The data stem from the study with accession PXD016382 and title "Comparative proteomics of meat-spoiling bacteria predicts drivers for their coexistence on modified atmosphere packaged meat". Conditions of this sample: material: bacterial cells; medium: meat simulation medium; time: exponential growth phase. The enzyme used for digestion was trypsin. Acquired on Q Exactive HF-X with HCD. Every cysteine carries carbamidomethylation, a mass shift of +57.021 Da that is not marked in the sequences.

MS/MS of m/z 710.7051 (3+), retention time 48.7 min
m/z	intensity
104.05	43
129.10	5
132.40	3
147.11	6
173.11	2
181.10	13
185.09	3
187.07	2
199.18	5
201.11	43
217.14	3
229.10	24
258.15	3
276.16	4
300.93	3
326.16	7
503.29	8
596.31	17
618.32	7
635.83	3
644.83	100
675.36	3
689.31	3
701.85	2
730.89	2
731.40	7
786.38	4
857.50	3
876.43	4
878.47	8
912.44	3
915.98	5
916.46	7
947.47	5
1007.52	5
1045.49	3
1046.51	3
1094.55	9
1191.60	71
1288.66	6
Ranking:
* DAINQQTDAEGLRELVETK [60%]
Neutral mass: 2129.093 Da
Matched peaks:
147.11,y1
730.89,y13²⁺
915.98,y16²⁺
187.07,b2